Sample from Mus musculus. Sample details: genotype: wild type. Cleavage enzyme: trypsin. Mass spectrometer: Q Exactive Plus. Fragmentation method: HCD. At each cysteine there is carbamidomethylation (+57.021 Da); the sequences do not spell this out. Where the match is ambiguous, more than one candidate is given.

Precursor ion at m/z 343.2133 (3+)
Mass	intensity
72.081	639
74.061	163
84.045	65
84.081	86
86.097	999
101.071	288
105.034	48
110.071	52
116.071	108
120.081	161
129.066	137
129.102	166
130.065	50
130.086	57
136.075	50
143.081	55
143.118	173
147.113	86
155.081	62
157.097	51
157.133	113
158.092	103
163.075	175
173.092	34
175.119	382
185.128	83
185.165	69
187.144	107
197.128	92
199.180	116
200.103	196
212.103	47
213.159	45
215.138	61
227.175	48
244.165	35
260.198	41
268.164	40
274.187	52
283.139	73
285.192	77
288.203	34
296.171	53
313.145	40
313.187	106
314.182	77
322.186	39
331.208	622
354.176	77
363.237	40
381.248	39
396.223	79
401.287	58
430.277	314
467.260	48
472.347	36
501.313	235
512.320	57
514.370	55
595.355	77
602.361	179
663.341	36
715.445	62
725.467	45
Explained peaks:
- 175.119: y1 +R
- 274.187: y2 +V
- 331.208: y3 +G
- 430.277: y4 +V
- 501.313: y5 +A
- 602.361: y6 +T
- 715.445: y7 +I
- 129.066: b2 +GA
- 200.103: b3 +A
- 313.187: b4 +L
- 158.092: y1-NH3
- 314.182: y3-NH3
- 101.071: a2
- 285.192: a4
- 129.102: int VG-CO
- 143.081: int AA
- 155.081: int TA-H2O
- 157.097: int VG
- 157.133: int AL-CO
- 173.092: int TA
- 185.128: int AL
- 187.144: int IT-CO
- 197.128: int IT-H2O
- 199.180: int LI-CO
- 215.138: int IT
- 227.175: int LI
- 72.081: imm. V
- 74.061: imm. T
- 86.097: imm. L/I
Match: GAALITAVGVR
Reliability: almost certain
Calculated mass: 1026.6186 Da
Precursor mass error: -0.5 ppm
Bonds covered: 9 of 10
Source protein: Hexokinase-1 (Hk1, P17710)
Location: 956-966
Species: Mus musculus
Observed mass: 1026.618 Da
Stretches of unproven order: G1-A2